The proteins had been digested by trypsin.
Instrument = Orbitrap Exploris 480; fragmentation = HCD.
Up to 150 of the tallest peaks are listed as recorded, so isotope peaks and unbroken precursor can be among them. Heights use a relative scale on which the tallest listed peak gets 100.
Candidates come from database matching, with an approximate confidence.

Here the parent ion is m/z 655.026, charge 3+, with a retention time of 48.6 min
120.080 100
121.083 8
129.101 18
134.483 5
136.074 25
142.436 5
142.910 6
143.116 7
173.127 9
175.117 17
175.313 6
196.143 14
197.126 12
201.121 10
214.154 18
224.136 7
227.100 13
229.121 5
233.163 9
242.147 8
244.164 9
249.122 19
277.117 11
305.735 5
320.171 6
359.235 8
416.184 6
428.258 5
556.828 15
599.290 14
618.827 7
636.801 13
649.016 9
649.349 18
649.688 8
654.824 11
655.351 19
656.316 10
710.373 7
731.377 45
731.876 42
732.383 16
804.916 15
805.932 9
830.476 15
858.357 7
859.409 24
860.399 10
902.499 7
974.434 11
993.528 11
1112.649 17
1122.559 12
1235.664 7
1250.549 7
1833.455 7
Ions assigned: 120.080: Imm-F, 731.377: y12++, 731.876: y12++ M+1, 136.074: Imm-Y, 214.154: a2+, 649.349: precursor-NH3+++, 175.117: y1+, 732.383: y12++ M+2, 830.476: y7+, 804.916: y13++, 227.100: internal PE, 1122.559: y9+, 993.528: y8+, 649.016: precursor-H2O+++, 649.688: precursor-NH3+++ M+1, 242.147: b2+, 121.083: Imm-F M+1, 359.235: y3+, 710.373: b6-H2O+, 224.136: b2-H2O+, 1235.664: y10+, 229.121: y4-NH3++
Candidate: QIIFPEIEYDKIDALR - 99%
Mods: none | Calculated mass: 1962.0462 Da | Backbone bonds with an ion: 9 of 15 | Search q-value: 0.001 | Neutral mass: 1962.056 Da | Specificity: one end was not made by the enzyme | Residues the ladder does not order: Q1-I2, P5-E6, D10-D13, A14-L15